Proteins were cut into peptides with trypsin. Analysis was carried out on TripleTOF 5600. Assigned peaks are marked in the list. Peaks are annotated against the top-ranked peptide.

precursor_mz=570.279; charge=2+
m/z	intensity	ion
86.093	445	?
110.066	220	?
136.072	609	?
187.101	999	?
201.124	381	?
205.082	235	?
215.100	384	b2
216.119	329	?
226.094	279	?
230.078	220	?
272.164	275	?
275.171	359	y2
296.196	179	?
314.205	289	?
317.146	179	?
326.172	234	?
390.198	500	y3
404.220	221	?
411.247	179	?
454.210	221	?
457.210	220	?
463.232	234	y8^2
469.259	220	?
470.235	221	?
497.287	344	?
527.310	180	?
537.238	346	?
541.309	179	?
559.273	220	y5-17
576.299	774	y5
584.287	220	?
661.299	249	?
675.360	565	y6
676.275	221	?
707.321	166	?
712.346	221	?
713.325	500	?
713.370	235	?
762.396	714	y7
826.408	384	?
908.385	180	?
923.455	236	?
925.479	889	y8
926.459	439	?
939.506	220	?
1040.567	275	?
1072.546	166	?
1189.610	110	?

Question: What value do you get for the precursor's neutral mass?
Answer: 1138.543 Da = 2 × (m/z − 1.00728).

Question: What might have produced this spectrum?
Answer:
#1 DVYSVSVDQK, 99%

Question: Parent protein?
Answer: Protein DPCD (DPCD, Q9BVM2), residues 114 to 123.